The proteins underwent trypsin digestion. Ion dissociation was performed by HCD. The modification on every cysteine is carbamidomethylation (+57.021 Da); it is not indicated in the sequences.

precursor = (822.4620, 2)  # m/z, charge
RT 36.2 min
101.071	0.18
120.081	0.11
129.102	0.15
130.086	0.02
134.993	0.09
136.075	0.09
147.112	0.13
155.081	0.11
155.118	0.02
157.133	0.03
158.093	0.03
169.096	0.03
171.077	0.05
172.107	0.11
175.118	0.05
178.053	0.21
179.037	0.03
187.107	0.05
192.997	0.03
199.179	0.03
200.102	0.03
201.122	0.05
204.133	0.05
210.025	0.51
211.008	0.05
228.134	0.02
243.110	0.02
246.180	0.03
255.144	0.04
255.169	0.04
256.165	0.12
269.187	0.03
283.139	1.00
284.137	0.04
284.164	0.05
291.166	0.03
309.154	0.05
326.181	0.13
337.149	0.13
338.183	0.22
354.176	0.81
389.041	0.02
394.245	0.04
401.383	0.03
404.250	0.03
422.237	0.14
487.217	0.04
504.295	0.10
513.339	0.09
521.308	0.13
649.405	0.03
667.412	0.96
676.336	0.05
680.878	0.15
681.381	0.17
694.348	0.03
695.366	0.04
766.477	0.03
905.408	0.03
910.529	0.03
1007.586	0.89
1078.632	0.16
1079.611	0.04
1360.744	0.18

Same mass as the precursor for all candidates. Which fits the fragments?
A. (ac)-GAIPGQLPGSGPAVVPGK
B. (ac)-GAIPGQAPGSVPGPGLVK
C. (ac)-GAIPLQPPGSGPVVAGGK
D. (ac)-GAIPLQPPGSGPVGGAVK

The answer is (ac)-GAIPGQAPGSVPGPGLVK, option B.

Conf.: very high
Annotation: 101.07 -> Imm-Q, 129.10 -> y1-H2O, 130.09 -> y1-NH3, 147.11 -> y1, 171.08 -> b2, 246.18 -> y2, 256.17 -> a3, 283.14 -> internal-PGQ, 284.16 -> b3, 309.15 -> internal-PGPG, 354.18 -> internal-PGQA, 422.24 -> internal-PGPGL, 504.30 -> y11++, 513.34 -> y5, 521.31 -> internal-PGPGLV, 667.41 -> y7, 680.88 -> y15++, 681.38 -> y15++ isotope, 766.48 -> y8, 910.53 -> y10, 1007.59 -> y11, 1078.63 -> y12, 1360.74 -> y15